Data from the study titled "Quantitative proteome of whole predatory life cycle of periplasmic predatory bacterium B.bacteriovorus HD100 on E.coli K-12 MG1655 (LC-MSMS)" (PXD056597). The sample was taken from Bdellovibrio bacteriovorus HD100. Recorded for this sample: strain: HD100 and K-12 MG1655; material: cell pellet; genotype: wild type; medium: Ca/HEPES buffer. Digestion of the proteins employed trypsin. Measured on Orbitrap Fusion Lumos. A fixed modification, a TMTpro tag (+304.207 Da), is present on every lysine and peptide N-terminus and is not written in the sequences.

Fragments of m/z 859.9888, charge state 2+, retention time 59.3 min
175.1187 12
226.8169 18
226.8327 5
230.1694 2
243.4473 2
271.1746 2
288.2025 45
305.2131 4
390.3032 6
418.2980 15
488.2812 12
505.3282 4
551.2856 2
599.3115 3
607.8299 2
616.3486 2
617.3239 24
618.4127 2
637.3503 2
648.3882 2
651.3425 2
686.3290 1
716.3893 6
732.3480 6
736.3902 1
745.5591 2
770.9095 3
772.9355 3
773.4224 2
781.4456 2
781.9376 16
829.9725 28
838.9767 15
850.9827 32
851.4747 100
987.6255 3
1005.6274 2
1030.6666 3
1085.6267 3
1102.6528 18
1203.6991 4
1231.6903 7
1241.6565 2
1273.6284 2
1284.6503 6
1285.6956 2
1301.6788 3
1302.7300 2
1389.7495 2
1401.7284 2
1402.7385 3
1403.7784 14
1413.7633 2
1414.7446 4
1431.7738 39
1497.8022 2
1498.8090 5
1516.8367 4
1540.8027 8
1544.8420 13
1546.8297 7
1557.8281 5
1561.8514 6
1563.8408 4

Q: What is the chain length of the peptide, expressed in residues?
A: Peptide length = 13 residues.

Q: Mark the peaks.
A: 175.12 y1 +R | 288.20 y2 +I | 488.28 y4 +AE | 617.32 y5 +E | 732.35 y6 +D | 551.29 y10(2+) | 607.83 y11(2+) +L | 1301.68 y12 +S | 651.34 y12(2+) | 418.30 b1 +I | 505.33 b2 +S | 618.41 b3 +L | 987.63 b7 | 1102.65 b8 +D | 1231.69 b9 +E | 616.35 b9(2+) | 1302.73 b10 +A | 1431.77 b11 +E | 716.39 b11(2+) | 772.94 b12(2+) +I | 271.17 y2-NH3 | 599.31 y5-H2O | 1284.65 y12-NH3 | 1085.63 b8-NH3 | 1285.70 b10-NH3 | 1413.76 b11-H2O | 1414.74 b11-NH3 | 390.30 a1 | 1203.70 a9 | 1403.78 a11 | 850.98 p-H2O(2+) | 851.47 p-NH3(2+) | 305.21 tag ion

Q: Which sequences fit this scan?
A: ISLGGVRDEAEIR
Certainty: 99%